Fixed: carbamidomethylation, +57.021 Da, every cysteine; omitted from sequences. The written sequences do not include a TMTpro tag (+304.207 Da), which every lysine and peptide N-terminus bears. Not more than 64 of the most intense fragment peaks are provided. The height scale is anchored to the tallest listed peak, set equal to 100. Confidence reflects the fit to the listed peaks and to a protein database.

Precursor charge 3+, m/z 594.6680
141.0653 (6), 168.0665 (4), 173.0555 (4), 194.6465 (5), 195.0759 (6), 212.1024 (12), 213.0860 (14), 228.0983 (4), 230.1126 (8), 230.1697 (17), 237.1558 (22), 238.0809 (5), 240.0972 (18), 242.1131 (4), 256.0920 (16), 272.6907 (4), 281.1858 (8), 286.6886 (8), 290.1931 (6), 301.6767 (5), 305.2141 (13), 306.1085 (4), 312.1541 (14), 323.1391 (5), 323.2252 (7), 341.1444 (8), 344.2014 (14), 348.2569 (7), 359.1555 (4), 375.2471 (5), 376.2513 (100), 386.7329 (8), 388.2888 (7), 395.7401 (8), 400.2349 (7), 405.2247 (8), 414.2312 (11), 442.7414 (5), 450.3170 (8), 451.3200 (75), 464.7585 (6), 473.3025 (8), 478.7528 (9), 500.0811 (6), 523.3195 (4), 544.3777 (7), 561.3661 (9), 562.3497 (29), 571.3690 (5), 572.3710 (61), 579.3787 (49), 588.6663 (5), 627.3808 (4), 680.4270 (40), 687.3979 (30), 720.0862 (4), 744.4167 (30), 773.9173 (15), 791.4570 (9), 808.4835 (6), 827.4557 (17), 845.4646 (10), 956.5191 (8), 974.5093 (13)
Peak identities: 173.0555 int. N(deam)G | 212.1024 int. QT-H2O | 230.1126 int. QT | 290.1931 y2++ | 305.2141 tag ion | 312.1541 int. PVN(deam) | 341.1444 int. TEQ-H2O | 348.2569 a1 | 359.1555 int. TEQ | 376.2513 b1 | 395.7401 y4-H2O++ | 451.3200 y1 | 473.3025 b2 | 544.3777 a3 | 561.3661 y2-H2O | 562.3497 y2-NH3 | 572.3710 b3 | 579.3787 y2 | 588.6663 precursor-H2O+++ | 680.4270 y3 | 687.3979 b4 | 744.4167 b5 | 791.4570 y4-NH3 | 808.4835 y4 | 827.4557 b6-H2O | 845.4646 b6 | 974.5093 b7
Matches: {"APVN(deam)GTEQTQK": "99%"}
Chemical formula: C64[13C]14H130N16[15N]4O26
Calculated monoisotopic mass: 1780.9816 Da
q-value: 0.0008
Source protein: Tight junction protein 1 (TJP1, Q07157)
Protein positions: 1508-1518
Measured neutral mass: 1780.982 Da
Residues the ladder does not order: none

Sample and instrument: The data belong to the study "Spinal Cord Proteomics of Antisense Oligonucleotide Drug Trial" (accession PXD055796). Species of origin: Homo sapiens. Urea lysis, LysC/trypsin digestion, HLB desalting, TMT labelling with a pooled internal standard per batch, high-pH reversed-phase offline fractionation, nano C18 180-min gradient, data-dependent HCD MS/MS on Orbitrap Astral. Experimental condition: run type: fraction series; material: spinal cord tissue; extract: high-pH reversed-phase peptide fraction; fraction: 62. Enzyme: trypsin. The spectra come from Orbitrap Astral, and fragmentation was by HCD.